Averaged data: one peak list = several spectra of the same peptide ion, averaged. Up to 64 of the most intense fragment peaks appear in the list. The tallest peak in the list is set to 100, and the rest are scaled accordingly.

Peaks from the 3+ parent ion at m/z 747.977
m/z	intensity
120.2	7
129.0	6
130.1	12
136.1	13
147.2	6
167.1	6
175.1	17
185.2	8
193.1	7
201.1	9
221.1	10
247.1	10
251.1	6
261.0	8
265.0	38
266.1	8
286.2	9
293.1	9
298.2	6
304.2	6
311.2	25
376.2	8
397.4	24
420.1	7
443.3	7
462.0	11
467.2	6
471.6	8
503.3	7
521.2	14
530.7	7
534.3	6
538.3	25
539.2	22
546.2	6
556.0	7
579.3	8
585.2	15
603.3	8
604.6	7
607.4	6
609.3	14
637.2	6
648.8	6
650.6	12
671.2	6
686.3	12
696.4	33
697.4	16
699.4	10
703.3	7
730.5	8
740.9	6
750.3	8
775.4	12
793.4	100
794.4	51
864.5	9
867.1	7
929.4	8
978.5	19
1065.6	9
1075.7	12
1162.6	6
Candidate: EYPSGS[+79.9663]PMFTSNAPSAAYER
Confidence: 0.50
Next best: EYPSGSPMFT[+79.9663]SNAPSAAYER (0.30); EYPSGSPMFTS[+79.9663]NAPSAAYER (0.10); EYPS[+79.9663]GSPMFTSNAPSAAYER (0.05)
Interpreted peaks (top candidate): [(120.2, "F immonium"), (136.1, "Y immonium"), (175.1, "y(1)"), (265.0, "a(2)"), (286.2, "y(2)-H2O"), (293.1, "b(2)"), (304.2, "y(2)"), (397.4, "y(7) 2+"), (467.2, "y(3)"), (521.2, "y(4)-NH3"), (534.3, "b(5)"), (538.3, "y(4)"), (603.3, "b(6)-H3PO4"), (609.3, "y(5)"), (696.4, "y(6)"), (697.4, "y(6) isotope"), (775.4, "y(7)-H2O"), (793.4, "y(7)"), (794.4, "y(7) isotope"), (864.5, "y(8)"), (929.4, "b(8)"), (978.5, "y(9)"), (1065.6, "y(10)")]

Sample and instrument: Species: Zea mays. Fragmentation: HCD. Fragment m/z values are accurate only to about 0.5.